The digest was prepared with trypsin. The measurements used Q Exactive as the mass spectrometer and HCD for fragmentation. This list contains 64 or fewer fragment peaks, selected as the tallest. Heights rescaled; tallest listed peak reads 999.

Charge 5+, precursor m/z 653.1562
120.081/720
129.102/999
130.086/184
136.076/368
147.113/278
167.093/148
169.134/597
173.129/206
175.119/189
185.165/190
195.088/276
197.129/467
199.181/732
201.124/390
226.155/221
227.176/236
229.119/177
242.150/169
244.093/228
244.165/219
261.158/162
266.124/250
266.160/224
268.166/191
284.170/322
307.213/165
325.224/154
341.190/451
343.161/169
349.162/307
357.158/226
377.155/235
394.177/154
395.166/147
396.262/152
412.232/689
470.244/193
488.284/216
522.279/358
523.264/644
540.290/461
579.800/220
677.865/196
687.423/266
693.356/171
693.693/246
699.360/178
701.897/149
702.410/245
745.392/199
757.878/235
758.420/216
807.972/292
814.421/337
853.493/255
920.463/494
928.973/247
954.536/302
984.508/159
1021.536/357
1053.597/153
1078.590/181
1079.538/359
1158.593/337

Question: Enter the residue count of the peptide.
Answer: Residues: 29.

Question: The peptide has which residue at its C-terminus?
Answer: The residue is lysine (K).

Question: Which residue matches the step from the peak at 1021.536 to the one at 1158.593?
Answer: The gap amounts to 137.057; the matching residue is histidine (H) at residue mass 137.059.

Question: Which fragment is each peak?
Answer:
m/z 147.113: y1
m/z 284.170: y2
m/z 341.190: y3
m/z 412.232: y4
m/z 540.290: y5
m/z 853.493: y8
m/z 954.536: y9
m/z 1053.597: y10
m/z 226.155: b2
m/z 325.224: b3
m/z 396.262: b4
m/z 745.392: b7
m/z 1021.536: b9
m/z 1158.593: b10
m/z 579.800: b10++
m/z 677.865: b12++
m/z 757.878: b13++
m/z 814.421: b14++
m/z 920.463: b16++
m/z 984.508: b17++
m/z 699.360: b18+++
m/z 129.102: y1-H2O
m/z 130.086: y1-NH3
m/z 266.160: y2-H2O
m/z 523.264: y5-NH3
m/z 307.213: b3-H2O
m/z 167.093: GH-CO internal
m/z 169.134: PV-CO internal
m/z 173.129: VT-CO internal
m/z 195.088: GH internal
m/z 197.129: PV internal
m/z 199.181: LL-CO internal
m/z 201.124: VT internal
m/z 227.176: LL internal
m/z 242.150: QI internal
m/z 266.124: AGH internal
m/z 268.166: PVA internal
m/z 357.158: PVC(+57.02) internal
m/z 470.244: PVC(+57.02)L internal
m/z 120.081: F immonium
m/z 136.076: Y immonium

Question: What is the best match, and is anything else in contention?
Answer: KPVAFSDYIHPVC(+57.02)LPDKQIVTSLLQAGHK
Match confidence: confident

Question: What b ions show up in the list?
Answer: b2, b3, b4, b7, b9, b10, b12, b13, b14, b16, b17 and b18.

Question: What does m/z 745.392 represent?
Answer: The peak at m/z 745.392 belongs to b7, i.e. the first 7 residues (KPVAFSD), charge 1+.

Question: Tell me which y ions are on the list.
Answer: y1, y2, y3, y4, y5, y8, y9 and y10.